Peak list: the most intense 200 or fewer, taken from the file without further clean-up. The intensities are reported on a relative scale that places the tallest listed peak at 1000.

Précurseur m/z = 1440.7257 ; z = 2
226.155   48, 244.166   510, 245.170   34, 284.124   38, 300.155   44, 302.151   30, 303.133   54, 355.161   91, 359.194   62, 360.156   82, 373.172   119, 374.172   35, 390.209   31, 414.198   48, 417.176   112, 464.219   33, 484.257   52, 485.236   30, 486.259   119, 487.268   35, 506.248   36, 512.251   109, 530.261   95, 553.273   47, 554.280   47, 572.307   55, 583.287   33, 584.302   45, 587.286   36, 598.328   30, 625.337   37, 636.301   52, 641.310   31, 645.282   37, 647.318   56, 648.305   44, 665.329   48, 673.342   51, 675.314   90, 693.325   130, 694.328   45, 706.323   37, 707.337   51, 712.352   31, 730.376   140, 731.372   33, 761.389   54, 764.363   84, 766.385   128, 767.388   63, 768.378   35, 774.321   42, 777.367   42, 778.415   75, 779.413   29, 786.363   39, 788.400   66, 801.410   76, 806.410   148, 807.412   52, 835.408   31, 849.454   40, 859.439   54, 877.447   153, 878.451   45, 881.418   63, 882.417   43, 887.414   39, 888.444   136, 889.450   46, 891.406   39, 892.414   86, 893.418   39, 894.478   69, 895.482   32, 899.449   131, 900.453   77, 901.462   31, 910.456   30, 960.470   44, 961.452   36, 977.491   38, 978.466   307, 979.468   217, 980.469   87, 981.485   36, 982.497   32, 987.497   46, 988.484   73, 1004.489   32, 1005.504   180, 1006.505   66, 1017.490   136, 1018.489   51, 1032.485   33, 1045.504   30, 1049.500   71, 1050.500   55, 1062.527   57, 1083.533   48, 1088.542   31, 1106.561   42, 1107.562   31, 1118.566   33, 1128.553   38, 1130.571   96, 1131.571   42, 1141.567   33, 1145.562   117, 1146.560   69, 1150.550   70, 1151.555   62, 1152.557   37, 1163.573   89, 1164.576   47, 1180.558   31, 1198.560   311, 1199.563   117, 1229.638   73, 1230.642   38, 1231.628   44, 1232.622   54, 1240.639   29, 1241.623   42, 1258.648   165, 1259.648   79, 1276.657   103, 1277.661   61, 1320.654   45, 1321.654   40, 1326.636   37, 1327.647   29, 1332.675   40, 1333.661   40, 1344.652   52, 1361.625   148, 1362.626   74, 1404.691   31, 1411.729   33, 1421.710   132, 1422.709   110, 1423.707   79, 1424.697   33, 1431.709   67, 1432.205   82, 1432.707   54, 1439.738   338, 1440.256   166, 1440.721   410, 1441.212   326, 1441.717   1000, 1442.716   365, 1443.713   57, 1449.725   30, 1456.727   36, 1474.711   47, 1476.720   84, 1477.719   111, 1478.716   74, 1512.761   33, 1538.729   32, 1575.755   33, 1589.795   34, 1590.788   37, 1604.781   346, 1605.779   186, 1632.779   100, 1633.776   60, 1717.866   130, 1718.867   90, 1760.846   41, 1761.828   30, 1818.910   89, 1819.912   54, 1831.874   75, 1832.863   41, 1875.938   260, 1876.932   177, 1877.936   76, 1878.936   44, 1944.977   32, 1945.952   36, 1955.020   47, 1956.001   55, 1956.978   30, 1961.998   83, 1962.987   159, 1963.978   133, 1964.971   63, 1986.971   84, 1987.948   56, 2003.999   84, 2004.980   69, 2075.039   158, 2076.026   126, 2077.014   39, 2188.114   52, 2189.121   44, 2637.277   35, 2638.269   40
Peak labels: [(1441.717, "p++ 13C2"), (244.166, "y2"), (1440.721, "p++"), (1604.781, "y15"), (1441.212, "p++ 13C"), (1875.938, "y18"), (1605.779, "y15 13C"), (1005.504, "b9"), (1876.932, "y18 13C"), (1258.648, "b12-H2O"), (2075.039, "y20"), (877.447, "b8"), (806.410, "b7"), (730.376, "y7"), (888.444, "y9"), (1017.490, "y10"), (1421.710, "b13-H2O"), (693.325, "b6"), (1717.866, "y16"), (2076.026, "y20 13C"), (1145.562, "b11-H2O"), (417.176, "internal GPFD"), (1422.709, "b13-H2O 13C"), (512.251, "b5-H2O"), (1276.657, "b12"), (1130.571, "y11"), (530.261, "b5"), (675.314, "b6-H2O"), (1718.867, "y16 13C"), (1163.573, "b11"), (1818.910, "y17"), (1986.971, "y19-NH3"), (2003.999, "y19"), (360.156, "internal PFD"), (1432.205, "p-H2O++ 13C"), (1259.648, "b12-H2O 13C"), (1423.707, "b13-H2O 13C2"), (801.410, "y8"), (1877.936, "y18 13C2"), (778.415, "a7"), (1229.638, "y12"), (988.484, "b9-NH3"), (1146.560, "b11-H2O 13C"), (1431.709, "p-H2O++"), (788.400, "b7-H2O"), (1006.505, "b9 13C"), (359.194, "y3"), (1277.661, "b12 13C"), (1062.527, "b10"), (572.307, "y5"), (1819.912, "y17 13C"), (1432.707, "p-H2O++ 13C2"), (859.439, "y16++"), (636.301, "internal PFDYL"), (807.412, "b7 13C"), (2188.114, "y21"), (707.337, "internal PFDYLA"), (1018.489, "y10 13C"), (665.329, "a6"), (226.155, "y2-H2O"), (554.280, "internal PDVIE"), (1164.576, "b11 13C"), (889.450, "y9 13C"), (987.497, "b9-H2O"), (694.328, "b6 13C"), (878.451, "b8 13C"), (1878.936, "y18 13C3"), (2189.121, "y21 13C"), (1131.571, "y11 13C"), (2638.269, "b25 13C"), (849.454, "a8"), (2077.014, "y20 13C2"), (1230.642, "y12 13C"), (2637.277, "b25"), (245.170, "y2 13C"), (731.372, "y7 13C"), (641.310, "internal PDVIES"), (302.151, "internal GPF"), (1045.504, "b10-NH3"), (779.413, "a7 13C")]
Possible peptides:
1. LGPFDYLAQGTLYPDVIESAGTNVDPK - 98%
PTMs: none | Calculated monoisotopic mass: 2879.4229 Da | Mass error: +4.8 ppm | Bond coverage: 17 of 26 | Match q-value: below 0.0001

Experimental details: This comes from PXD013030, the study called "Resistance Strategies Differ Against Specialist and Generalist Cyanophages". Experimental condition: organism: Synechococcus; treatment: cyanophage infection. Proteolysis was carried out with trypsin. The peptide ions were fragmented by HCD; the mass spectrometer was Q Exactive.